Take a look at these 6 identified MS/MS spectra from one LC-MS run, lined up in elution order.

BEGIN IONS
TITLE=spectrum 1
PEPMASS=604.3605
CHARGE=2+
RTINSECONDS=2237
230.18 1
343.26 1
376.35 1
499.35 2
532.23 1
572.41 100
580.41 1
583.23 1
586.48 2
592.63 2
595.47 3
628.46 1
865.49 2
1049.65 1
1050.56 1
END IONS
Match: [TMT6plex]-LGVEM[Oxidation]GK[TMT6plex] [high, 90%]
What each peak is: 376.35 -> y1+, 580.41 -> y3+, 343.26 -> b1+, 499.35 -> b3+, 628.46 -> b4+, 595.47 -> p-H2O++

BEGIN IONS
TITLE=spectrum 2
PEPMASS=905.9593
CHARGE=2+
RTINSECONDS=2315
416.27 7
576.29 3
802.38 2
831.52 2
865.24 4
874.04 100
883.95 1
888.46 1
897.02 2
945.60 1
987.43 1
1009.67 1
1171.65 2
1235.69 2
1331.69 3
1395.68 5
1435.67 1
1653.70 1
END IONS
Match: [TMT6plex]-ADC[Carbamidomethyl]PENATM[Oxidation]SLK[TMT6plex] [high, 90%]
What each peak is: 1395.68 -> y10+, 416.27 -> b2+, 576.29 -> b3+, 802.38 -> b5+, 987.43 -> b7+, 1435.67 -> b11+, 897.02 -> p-H2O++

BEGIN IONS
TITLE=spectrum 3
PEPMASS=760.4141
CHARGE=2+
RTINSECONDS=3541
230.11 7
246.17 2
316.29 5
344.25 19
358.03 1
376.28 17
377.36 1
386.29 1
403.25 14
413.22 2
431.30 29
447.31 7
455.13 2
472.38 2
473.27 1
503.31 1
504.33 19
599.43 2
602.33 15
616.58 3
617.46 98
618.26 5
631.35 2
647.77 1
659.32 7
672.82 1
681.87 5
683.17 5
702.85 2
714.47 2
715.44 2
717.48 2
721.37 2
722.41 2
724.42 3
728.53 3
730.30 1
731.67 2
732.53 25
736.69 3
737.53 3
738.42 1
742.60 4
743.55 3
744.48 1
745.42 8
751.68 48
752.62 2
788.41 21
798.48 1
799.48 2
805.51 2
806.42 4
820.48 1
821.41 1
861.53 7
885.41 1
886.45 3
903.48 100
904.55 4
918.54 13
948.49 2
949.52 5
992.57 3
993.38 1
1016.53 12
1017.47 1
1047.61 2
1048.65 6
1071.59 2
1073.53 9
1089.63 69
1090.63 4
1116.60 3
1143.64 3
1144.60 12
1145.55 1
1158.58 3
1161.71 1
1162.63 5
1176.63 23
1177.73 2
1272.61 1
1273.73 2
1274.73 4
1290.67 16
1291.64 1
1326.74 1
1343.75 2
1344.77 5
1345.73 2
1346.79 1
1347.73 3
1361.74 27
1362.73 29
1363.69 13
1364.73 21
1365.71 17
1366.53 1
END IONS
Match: [TMT6plex]-NSPMEDLGAK[TMT6plex] [very high, 99%]
What each peak is: 376.28 -> y1+, 447.31 -> y2+, 504.33 -> y3+, 617.46 -> y4+, 732.53 -> y5+, 861.53 -> y6+, 992.57 -> y7+, 1089.63 -> y8+, 1176.63 -> y9+, 344.25 -> b1+, 431.30 -> b2+, 659.32 -> b4+, 788.41 -> b5+, 903.48 -> b6+, 1016.53 -> b7+, 1073.53 -> b8+, 1144.60 -> b9+, 599.43 -> y4-H2O+, 714.47 -> y5-H2O+, 1158.58 -> y9-H2O+, 886.45 -> b6-NH3+, 316.29 -> a1+, 403.25 -> a2+, 1116.60 -> a9+, 751.68 -> p-H2O++, 377.36 -> y1+ isotope, 618.26 -> y4+ isotope, 904.55 -> b6+ isotope, 993.38 -> y7+ isotope, 1017.47 -> b7+ isotope, 1090.63 -> y8+ isotope, 1145.55 -> b9+ isotope, 1177.73 -> y9+ isotope

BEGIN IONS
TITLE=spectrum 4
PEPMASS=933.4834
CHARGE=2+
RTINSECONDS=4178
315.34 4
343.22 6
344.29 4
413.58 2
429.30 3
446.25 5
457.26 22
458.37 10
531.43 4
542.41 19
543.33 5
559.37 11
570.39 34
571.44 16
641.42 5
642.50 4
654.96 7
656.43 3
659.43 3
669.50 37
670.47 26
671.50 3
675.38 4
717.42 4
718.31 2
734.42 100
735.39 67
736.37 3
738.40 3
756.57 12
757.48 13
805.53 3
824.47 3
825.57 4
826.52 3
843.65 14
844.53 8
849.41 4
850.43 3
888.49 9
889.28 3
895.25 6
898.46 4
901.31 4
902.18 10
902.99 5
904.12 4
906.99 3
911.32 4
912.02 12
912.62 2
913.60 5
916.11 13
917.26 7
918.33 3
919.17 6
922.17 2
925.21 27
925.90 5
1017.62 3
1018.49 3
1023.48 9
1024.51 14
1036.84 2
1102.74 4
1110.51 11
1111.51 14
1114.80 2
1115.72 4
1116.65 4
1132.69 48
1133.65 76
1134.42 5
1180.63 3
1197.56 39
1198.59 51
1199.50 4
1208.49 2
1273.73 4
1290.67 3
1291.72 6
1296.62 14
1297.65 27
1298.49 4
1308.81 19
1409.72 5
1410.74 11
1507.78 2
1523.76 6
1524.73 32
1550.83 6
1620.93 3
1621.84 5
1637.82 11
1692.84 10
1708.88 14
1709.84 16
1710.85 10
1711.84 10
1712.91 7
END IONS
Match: [TMT6plex]-LNLVSSSSDGTC[Carbamidomethyl]VAAR [very high, 99%]
What each peak is: 734.42 -> y7+, 849.41 -> y8+, 1023.48 -> y10+, 1110.51 -> y11+, 1197.56 -> y12+, 1296.62 -> y13+, 1409.72 -> y14+, 1523.76 -> y15+, 343.22 -> b1+, 457.26 -> b2+, 570.39 -> b3+, 669.50 -> b4+, 756.57 -> b5+, 843.65 -> b6+, 1017.62 -> b8+, 1132.69 -> b9+, 1290.67 -> b11+, 1620.93 -> b14+, 559.37 -> y5-NH3+, 659.43 -> y6-H2O+, 717.42 -> y7-NH3+, 1180.63 -> y12-NH3+, 825.57 -> b6-H2O+, 912.62 -> b7-H2O+, 913.60 -> b7-NH3+, 1273.73 -> b11-NH3+, 315.34 -> a1+, 429.30 -> a2+, 542.41 -> a3+, 641.42 -> a4+, 571.44 -> b3+ isotope, 718.31 -> y7-NH3+ isotope, 844.53 -> b6+ isotope

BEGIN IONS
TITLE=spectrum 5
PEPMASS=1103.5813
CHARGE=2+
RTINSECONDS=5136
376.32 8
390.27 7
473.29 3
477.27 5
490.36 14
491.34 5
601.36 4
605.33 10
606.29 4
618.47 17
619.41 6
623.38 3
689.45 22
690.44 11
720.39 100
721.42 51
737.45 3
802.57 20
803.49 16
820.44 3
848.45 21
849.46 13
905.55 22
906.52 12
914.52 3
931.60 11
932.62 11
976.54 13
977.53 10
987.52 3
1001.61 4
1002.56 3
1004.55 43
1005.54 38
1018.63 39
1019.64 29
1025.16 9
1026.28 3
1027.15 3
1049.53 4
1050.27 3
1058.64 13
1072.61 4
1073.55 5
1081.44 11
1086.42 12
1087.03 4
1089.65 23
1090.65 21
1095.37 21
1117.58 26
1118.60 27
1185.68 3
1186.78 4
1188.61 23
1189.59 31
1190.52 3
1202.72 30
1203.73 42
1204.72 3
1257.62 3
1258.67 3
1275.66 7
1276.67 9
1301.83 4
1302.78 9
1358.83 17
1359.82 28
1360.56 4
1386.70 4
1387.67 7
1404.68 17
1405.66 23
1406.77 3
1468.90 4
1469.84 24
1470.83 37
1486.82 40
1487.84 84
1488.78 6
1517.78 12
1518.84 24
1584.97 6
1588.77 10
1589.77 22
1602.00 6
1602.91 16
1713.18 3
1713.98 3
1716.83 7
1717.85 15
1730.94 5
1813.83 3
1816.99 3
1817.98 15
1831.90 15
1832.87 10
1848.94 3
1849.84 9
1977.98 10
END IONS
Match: [TMT6plex]-C[Carbamidomethyl]SQDQGVLASELAQNK[TMT6plex] [very high, 99%]
What each peak is: 376.32 -> y1+, 490.36 -> y2+, 618.47 -> y3+, 689.45 -> y4+, 802.57 -> y5+, 931.60 -> y6+, 1018.63 -> y7+, 1089.65 -> y8+, 1202.72 -> y9+, 1301.83 -> y10+, 1358.83 -> y11+, 1486.82 -> y12+, 1602.00 -> y13+, 1816.99 -> y15+, 390.27 -> b1+, 477.27 -> b2+, 605.33 -> b3+, 720.39 -> b4+, 848.45 -> b5+, 905.55 -> b6+, 1004.55 -> b7+, 1117.58 -> b8+, 1188.61 -> b9+, 1275.66 -> b10+, 1404.68 -> b11+, 1517.78 -> b12+, 1588.77 -> b13+, 1716.83 -> b14+, 473.29 -> y2-NH3+, 601.36 -> y3-NH3+, 914.52 -> y6-NH3+, 1001.61 -> y7-NH3+, 1072.61 -> y8-NH3+, 1185.68 -> y9-NH3+, 1468.90 -> y12-H2O+, 1469.84 -> y12-NH3+, 1584.97 -> y13-NH3+, 987.52 -> b7-NH3+, 1257.62 -> b10-H2O+, 1386.70 -> b11-H2O+, 1387.67 -> b11-NH3+, 1813.83 -> b15-NH3+, 820.44 -> a5+, 976.54 -> a7+, 491.34 -> y2+ isotope, 606.29 -> b3+ isotope, 619.41 -> y3+ isotope, 690.44 -> y4+ isotope, 721.42 -> b4+ isotope, 849.46 -> b5+ isotope, 906.52 -> b6+ isotope, 1002.56 -> y7-NH3+ isotope, 1019.64 -> y7+ isotope

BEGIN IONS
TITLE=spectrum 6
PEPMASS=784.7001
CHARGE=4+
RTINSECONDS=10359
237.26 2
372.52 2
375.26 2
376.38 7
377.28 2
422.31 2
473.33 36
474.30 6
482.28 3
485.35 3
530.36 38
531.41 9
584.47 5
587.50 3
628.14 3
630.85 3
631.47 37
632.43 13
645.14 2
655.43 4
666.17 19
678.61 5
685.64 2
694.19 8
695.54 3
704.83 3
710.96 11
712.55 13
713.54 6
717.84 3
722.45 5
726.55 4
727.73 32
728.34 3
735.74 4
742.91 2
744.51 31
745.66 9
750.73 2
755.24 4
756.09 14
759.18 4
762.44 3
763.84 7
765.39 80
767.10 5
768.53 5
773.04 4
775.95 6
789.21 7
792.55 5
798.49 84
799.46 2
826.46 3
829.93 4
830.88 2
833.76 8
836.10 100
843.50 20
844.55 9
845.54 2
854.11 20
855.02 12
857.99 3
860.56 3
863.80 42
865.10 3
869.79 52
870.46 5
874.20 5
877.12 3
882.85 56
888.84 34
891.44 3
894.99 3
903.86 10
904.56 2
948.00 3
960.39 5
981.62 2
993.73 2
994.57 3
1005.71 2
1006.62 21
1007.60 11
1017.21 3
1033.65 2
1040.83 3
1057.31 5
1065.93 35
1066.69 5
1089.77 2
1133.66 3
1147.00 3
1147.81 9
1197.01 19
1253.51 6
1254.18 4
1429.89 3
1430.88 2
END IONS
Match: [TMT6plex]-AALVAGMYPNLVHVDRENLVLTGPK[TMT6plex] [very high, 99%]
What each peak is: 376.38 -> y1+, 473.33 -> y2+, 530.36 -> y3+, 631.47 -> y4+, 744.51 -> y5+, 854.11 -> y13++, 903.86 -> y14++, 1017.21 -> y16++, 1065.93 -> y17++, 710.96 -> y17+++, 485.35 -> b3+, 584.47 -> b4+, 655.43 -> b5+, 712.55 -> b6+, 1006.62 -> b8+, 666.17 -> b11++, 1429.89 -> b12+, 1033.65 -> b17++, 727.73 -> b18+++, 1197.01 -> b20++, 798.49 -> b20+++, 836.10 -> b21+++, 869.79 -> b22+++, 888.84 -> b23+++, 765.39 -> y18+++ or b19+++, 843.50 -> b7+ or y6+, 377.28 -> y1+ isotope, 474.30 -> y2+ isotope, 531.41 -> y3+ isotope, 632.43 -> y4+ isotope, 713.54 -> b6+ isotope, 745.66 -> y5+ isotope, 1007.60 -> b8+ isotope, 1430.88 -> b12+ isotope

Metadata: The biological material was derived from Homo sapiens. Protease used: trypsin. Tandem mass spectra were obtained on Orbitrap Fusion Lumos by means of CID fragmentation. The fragment scans are low resolution (about ±0.5 m/z).